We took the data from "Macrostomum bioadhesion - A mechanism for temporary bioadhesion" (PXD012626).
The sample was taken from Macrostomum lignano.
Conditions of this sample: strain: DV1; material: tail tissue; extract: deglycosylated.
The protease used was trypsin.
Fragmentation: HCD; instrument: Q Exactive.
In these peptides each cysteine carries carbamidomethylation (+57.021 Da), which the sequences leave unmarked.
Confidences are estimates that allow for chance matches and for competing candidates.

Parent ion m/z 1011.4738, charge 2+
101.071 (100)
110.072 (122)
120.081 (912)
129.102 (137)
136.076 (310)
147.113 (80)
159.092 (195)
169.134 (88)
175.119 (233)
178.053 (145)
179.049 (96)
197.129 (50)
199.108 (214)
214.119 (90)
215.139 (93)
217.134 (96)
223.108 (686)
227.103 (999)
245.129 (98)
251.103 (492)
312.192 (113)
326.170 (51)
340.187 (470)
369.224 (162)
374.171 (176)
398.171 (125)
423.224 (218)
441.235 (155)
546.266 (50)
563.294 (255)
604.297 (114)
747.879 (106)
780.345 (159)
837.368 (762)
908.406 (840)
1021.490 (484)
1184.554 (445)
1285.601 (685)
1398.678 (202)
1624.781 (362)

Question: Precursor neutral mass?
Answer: The expression (m/z − 1.00728) × 2 evaluates to 2020.933 Da.

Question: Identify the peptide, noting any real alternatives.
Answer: SYFPEITYLAGGCPSGFR
How sure: 0.99

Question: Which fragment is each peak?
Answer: 120.08 Imm-F | 136.08 Imm-Y | 175.12 y1 | 197.13 int IT-H2O | 199.11 int PE-CO | 215.14 int IT | 217.13 int FP-CO | 223.11 a2 | 227.10 int PE | 245.13 int FP | 251.10 b2 | 340.19 int PEI | 374.17 int FPE | 398.17 b3 | 441.24 int PEIT | 546.27 y5-NH3 | 563.29 y5 | 604.30 int PEITY | 780.35 y7 | 837.37 y8 | 908.41 y9 | 1021.49 y10 | 1184.55 y11 | 1285.60 y12 | 1398.68 y13 | 1624.78 y15

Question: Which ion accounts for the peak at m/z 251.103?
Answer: The annotation at m/z 251.103 is b2, which stands for the first 2 residues (SY), charge 1+.